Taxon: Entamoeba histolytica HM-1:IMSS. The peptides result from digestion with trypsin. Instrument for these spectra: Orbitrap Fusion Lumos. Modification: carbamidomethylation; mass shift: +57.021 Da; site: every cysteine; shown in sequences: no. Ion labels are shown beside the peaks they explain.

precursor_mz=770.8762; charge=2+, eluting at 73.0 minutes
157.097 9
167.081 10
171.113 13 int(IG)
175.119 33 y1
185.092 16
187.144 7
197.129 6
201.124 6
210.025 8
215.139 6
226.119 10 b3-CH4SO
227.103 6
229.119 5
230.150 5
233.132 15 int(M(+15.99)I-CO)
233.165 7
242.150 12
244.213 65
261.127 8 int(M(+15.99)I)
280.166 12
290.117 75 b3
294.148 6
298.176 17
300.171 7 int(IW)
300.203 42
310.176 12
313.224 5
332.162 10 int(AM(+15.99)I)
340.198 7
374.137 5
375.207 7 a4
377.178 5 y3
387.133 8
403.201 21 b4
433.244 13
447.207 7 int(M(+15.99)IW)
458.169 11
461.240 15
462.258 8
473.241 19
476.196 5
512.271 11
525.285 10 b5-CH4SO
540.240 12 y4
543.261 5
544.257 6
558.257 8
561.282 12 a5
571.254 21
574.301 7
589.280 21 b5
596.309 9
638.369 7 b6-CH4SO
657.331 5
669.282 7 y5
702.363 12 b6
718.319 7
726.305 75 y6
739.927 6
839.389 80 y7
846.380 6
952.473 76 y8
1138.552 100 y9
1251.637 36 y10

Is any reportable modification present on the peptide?
Yes: oxidation on M3.

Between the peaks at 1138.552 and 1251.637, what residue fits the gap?
The gap equals 113.085 and corresponds to leucine or isoleucine (L/I), which has a residue mass of 113.084.

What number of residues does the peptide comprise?
Number of residues: 13.

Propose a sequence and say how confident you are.
AAM(+15.99)IWIIGEYSDR
ID confidence: 0.99
Alternatives: -

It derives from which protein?
AP complex subunit beta (EHI_023600, A0A8U0WPZ3), residues 446 to 458.